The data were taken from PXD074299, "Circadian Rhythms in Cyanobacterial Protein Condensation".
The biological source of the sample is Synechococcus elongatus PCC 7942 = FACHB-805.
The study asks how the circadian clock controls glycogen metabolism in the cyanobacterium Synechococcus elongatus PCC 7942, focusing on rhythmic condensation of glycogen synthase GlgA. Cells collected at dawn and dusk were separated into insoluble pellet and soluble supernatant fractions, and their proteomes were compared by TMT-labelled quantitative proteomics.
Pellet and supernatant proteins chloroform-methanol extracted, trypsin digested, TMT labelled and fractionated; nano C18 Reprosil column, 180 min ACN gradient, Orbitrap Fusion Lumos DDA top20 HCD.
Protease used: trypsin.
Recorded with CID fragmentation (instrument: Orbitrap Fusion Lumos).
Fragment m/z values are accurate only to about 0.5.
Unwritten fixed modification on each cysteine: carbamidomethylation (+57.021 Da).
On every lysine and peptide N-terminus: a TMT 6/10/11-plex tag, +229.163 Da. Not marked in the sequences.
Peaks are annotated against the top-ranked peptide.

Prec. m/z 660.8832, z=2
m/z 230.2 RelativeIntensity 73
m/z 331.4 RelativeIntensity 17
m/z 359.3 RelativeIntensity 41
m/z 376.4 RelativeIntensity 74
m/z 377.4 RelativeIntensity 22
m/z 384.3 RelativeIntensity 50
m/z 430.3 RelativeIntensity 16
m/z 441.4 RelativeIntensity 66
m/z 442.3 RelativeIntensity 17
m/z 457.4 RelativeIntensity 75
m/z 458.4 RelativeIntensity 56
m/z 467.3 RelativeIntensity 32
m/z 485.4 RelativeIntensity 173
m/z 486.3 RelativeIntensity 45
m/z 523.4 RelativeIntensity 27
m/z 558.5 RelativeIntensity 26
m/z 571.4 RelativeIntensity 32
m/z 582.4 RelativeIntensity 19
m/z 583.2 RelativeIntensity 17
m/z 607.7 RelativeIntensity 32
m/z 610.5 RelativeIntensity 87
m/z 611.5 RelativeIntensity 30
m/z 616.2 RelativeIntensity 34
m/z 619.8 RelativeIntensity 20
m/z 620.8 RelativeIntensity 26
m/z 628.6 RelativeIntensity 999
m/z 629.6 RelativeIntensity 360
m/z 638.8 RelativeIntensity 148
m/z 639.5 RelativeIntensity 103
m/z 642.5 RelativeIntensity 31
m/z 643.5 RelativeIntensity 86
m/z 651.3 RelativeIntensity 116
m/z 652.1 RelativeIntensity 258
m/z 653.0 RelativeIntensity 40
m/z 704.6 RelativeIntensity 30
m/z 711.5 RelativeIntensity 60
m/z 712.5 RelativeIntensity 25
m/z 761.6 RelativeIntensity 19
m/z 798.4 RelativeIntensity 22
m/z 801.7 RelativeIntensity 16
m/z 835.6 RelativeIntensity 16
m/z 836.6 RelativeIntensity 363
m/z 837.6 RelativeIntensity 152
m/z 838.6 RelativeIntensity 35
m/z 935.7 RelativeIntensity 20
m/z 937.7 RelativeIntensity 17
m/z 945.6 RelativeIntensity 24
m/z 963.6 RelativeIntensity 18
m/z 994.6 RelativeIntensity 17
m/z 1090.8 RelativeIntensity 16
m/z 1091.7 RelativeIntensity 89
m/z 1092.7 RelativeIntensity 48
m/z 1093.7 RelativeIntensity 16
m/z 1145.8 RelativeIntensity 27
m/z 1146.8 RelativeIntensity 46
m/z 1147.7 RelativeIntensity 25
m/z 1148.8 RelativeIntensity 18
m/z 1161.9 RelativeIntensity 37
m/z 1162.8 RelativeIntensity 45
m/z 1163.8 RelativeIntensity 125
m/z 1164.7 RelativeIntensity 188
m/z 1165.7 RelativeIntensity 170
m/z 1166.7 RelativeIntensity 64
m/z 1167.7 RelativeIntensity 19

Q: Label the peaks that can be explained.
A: 359.3 y(1)-NH3, 376.4 y(1), 377.4 y(1) isotope, 384.3 b(2), 457.4 a(3), 467.3 b(3)-H2O, 485.4 b(3), 486.3 b(3) isotope, 523.4 y(2), 610.5 y(3), 611.5 y(3) isotope, 652.1 parent-H2O 2+, 711.5 b(5), 712.5 b(5) isotope, 798.4 b(6), 836.6 y(5), 837.6 y(5) isotope, 945.6 b(7)

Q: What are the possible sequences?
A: PGTPESFK - 0.99